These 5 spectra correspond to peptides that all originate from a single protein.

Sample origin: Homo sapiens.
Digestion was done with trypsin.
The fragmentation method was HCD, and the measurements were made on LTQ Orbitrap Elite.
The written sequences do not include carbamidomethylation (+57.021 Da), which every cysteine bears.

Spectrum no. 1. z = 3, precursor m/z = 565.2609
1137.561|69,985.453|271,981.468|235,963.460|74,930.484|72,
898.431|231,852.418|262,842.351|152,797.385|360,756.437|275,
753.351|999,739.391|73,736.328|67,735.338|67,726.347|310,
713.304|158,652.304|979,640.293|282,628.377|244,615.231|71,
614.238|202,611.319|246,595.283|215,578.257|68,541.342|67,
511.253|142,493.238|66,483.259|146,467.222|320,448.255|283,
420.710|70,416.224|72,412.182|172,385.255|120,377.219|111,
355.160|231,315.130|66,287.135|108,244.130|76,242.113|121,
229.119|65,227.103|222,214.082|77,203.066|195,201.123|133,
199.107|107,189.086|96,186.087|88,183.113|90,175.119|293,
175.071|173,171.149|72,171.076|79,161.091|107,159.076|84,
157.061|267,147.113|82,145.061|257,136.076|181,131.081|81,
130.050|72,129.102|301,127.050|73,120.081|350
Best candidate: SDPEQGVEVTGQYER, probability 99%
Ions assigned: {"y1+": 175.119, "y3+": 467.222, "y4+": 595.283, "y5+": 652.304, "y6+": 753.351, "y7+": 852.418, "y8+": 981.468, "y10+": 1137.561, "b2+": 203.066, "b6+": 614.238, "b7+": 713.304, "b8+": 842.351, "y2-NH3+": 287.135, "y4-NH3+": 578.257, "y6-H2O+": 735.338, "y6-NH3+": 736.328, "y8-H2O+": 963.460, "a2+": 175.071, "int. TG-CO": 131.081, "int. TG": 159.076, "int. VT-H2O": 183.113, "int. QG": 186.087, "int. PE-CO": 199.107, "int. VT": 201.123, "int. PE": 227.103, "int. VE": 229.119, "int. EQG": 315.130, "int. PEQ": 355.160, "int. PEQG": 412.182, "int. PEQGV": 511.253, "int. PEQGVE": 640.293, "Y immonium": 136.076}

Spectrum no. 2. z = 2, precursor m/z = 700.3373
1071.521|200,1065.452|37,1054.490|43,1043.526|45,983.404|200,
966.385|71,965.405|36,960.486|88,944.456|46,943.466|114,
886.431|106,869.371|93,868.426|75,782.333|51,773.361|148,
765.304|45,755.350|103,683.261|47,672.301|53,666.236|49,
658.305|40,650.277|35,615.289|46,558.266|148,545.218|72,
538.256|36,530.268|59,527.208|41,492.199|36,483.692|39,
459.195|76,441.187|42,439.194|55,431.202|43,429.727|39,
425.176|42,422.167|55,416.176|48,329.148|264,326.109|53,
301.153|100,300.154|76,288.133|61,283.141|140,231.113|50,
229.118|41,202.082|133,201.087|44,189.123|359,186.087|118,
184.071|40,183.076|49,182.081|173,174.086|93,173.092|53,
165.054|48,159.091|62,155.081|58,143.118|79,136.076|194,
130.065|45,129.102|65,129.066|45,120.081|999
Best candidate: FSSHVGGTLGQFY, probability 99%
Ions assigned: {"y1+": 182.081, "y2+": 329.148, "b4+": 459.195, "b5+": 558.266, "b6+": 615.289, "b7+": 672.301, "b8+": 773.361, "b9+": 886.431, "b10+": 943.466, "b11+": 1071.521, "b4-H2O+": 441.187, "b8-H2O+": 755.350, "b9-H2O+": 868.426, "b11-NH3+": 1054.490, "a4+": 431.202, "a5+": 530.268, "a11+": 1043.526, "int. GQ": 186.087, "F immonium": 120.081, "Y immonium": 136.076}

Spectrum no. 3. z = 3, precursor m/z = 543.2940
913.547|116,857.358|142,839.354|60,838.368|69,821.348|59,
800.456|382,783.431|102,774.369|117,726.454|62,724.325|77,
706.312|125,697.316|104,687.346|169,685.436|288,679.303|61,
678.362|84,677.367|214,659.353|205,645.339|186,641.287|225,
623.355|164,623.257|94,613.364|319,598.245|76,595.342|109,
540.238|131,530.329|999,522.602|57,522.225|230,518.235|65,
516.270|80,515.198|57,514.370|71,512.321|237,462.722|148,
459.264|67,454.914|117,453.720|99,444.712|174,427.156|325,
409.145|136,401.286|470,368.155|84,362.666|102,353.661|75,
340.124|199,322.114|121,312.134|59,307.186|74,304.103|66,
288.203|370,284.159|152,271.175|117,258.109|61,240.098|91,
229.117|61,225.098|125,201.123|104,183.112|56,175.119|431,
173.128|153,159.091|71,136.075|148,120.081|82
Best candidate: EQQETVLDGNLIIR, probability 99%
Ions assigned: {"y1+": 175.119, "y2+": 288.203, "y3+": 401.286, "y4+": 514.370, "y6+": 685.436, "y7+": 800.456, "y8+": 913.547, "b2+": 258.109, "y2-NH3+": 271.175, "y7-NH3+": 783.431, "y12-NH3++": 677.367, "b2-H2O+": 240.098, "b3-H2O+": 368.155, "b5-H2O+": 598.245, "b6-H2O+": 697.316}

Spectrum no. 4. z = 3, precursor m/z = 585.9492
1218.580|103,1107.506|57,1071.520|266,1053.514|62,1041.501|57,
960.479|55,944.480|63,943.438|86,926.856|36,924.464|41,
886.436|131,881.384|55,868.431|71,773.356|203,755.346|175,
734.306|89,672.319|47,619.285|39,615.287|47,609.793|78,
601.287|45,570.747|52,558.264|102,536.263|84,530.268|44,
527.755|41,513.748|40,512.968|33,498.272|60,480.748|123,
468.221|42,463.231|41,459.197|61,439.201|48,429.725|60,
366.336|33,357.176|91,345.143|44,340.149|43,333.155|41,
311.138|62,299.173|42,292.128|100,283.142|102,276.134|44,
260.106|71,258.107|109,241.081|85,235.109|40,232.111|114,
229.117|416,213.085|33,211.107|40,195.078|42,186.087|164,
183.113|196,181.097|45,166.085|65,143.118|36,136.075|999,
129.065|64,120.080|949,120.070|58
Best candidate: FSSHVGGTLGQFYQEV, probability 99%
Ions assigned: {"b2+": 235.109, "b4+": 459.197, "b5+": 558.264, "b6+": 615.287, "b7+": 672.319, "b8+": 773.356, "b9+": 886.436, "b11+": 1071.520, "b11++": 536.263, "b12+": 1218.580, "b12++": 609.793, "b14++": 755.346, "y2-H2O+": 229.117, "y3-H2O+": 357.176, "b9-H2O+": 868.431, "b10-H2O++": 463.231, "b11-H2O+": 1053.514, "b11-NH3++": 527.755, "b12-NH3++": 601.287, "a5+": 530.268, "int. GQ": 186.087, "int. QE": 258.107, "int. QF": 276.134, "int. FY-CO": 283.142, "int. YQ": 292.128, "int. LGQ": 299.173, "int. FY": 311.138, "int. GQF": 333.155, "F immonium": 120.080, "Y immonium": 136.075}

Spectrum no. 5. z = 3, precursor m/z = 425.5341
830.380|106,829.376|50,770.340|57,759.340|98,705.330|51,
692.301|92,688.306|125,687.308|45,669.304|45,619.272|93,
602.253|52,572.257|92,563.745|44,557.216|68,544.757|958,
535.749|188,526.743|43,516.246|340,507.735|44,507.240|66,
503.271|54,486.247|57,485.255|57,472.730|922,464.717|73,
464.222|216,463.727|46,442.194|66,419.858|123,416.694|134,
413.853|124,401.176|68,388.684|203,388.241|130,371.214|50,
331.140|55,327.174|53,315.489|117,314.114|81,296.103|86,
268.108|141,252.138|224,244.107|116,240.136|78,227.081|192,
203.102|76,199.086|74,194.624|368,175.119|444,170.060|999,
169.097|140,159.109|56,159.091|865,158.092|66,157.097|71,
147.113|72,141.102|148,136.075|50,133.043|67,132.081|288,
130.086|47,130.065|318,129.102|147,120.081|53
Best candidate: WGSPAASDDGRR, probability 99%
Ions assigned: {"y1+": 175.119, "y3+": 388.241, "y3++": 194.624, "y4+": 503.271, "y4++": 252.138, "y6+": 705.330, "y7++": 388.684, "y9++": 472.730, "y9+++": 315.489, "y10++": 516.246, "y11++": 544.757, "b2+": 244.107, "b3+": 331.140, "y1-NH3+": 158.092, "y3-NH3+": 371.214, "y4-H2O+": 485.255, "y4-NH3+": 486.247, "y6-NH3+": 688.306, "y7-NH3+": 759.340, "y8-NH3+": 830.380, "y9-H2O++": 463.727, "y9-NH3++": 464.222, "y10-H2O++": 507.240, "y10-NH3++": 507.735, "y11-H2O++": 535.749, "precursor-NH3+++": 419.858, "int. PA-CO": 141.102, "int. PA": 169.097, "int. PAA": 240.136, "int. PAASD": 442.194, "int. PAASDD": 557.216, "W immonium": 159.091}

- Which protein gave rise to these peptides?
  Inter-alpha-trypsin inhibitor heavy chain H4 (ITIH4, Q14624).

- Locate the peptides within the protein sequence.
  EQQETVLDGNLIIR (227-240), SDPEQGVEVTGQYER (761-775), FSSHVGGTLGQFY (867-879), FSSHVGGTLGQFYQEV (867-882), WGSPAASDDGRR (884-895).

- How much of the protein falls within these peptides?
  They account for 57 of the protein's 930 residues (6%).